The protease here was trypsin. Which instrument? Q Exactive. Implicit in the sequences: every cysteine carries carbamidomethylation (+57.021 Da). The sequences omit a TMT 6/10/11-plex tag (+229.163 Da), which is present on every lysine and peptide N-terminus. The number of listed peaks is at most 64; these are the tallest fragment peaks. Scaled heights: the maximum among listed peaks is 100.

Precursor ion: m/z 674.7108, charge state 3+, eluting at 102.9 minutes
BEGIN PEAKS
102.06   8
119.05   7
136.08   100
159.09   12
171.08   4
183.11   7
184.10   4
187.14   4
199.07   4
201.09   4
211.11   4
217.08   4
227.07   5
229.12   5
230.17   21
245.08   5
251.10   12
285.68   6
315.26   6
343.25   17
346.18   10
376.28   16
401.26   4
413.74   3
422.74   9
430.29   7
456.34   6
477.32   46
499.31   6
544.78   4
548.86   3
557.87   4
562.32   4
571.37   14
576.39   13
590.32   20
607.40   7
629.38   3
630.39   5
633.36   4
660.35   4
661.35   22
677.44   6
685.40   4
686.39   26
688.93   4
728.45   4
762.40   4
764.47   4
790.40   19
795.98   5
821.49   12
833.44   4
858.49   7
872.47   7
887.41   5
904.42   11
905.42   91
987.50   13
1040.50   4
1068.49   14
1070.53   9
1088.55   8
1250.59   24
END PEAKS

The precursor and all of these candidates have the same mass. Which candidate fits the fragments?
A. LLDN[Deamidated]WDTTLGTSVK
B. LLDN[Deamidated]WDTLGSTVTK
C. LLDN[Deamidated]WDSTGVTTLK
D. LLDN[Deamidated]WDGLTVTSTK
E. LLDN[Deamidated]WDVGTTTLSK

Pick B, LLDN[Deamidated]WDTLGSTVTK. Per candidate, the matched b and y ions number 8 for A, 13 for B, 7 for C, 9 for D and 9 for E.

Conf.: 99%
Marked peaks: 159.09 (imm W), 230.17 (intact tag), 315.26 (a1), 343.25 (b1), 376.28 (y1), 456.34 (b2), 477.32 (y2), 571.37 (b3), 576.39 (y3), 660.35 (y10-NH3++), 677.44 (y4), 686.39 (b4), 764.47 (y5), 821.49 (y6), 872.47 (b5), 987.50 (b6), 1070.53 (b7-H2O), 1088.55 (b7)